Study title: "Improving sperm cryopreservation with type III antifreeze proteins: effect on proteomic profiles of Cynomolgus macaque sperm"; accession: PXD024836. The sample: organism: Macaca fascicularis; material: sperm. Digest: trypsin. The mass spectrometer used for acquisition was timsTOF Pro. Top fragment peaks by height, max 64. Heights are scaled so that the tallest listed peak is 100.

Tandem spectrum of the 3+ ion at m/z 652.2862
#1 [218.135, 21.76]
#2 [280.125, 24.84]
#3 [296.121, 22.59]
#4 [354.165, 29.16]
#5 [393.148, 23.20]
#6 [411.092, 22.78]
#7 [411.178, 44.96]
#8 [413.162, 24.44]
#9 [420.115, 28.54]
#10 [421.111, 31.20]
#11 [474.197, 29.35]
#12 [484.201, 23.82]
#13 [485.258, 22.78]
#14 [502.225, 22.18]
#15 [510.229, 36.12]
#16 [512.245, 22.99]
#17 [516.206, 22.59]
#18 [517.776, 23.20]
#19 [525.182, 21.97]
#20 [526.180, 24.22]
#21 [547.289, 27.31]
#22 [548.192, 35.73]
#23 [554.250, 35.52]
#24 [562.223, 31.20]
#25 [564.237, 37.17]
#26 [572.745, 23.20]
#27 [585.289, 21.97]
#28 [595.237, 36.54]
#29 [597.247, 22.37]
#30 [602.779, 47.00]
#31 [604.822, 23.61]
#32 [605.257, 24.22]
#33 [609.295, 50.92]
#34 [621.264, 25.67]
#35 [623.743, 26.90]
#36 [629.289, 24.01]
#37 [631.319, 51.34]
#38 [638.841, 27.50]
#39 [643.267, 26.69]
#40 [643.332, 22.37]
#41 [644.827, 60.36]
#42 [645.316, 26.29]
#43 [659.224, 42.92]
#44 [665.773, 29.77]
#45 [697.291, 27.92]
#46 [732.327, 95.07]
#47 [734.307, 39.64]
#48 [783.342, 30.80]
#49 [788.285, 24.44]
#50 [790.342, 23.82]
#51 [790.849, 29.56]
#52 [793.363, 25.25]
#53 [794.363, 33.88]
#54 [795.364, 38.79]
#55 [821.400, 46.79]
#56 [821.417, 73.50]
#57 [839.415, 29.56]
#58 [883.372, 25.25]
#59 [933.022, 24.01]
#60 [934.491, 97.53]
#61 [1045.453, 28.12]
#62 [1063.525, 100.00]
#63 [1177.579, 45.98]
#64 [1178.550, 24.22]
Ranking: {"AGTFDPYPSHSADPYMAK": 0.90}
Mods: none | Calculated monoisotopic mass: 1953.8567 Da | Precursor mass error: -10.2 ppm | Intensity explained: 14% | Cleavages seen: 5 of 17 | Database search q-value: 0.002 | Neutral mass: 1953.837 Da | Order not shown by the fragments: A1-D5, P6-S9, H10-S11, A12-D13, Y15-K18
Peak identities: 474.197: b5-H2O, 510.229: y9 2+, 512.245: y4, 609.295: y5, 732.327: y13 2+, 734.307: b7-H2O, 795.364: y7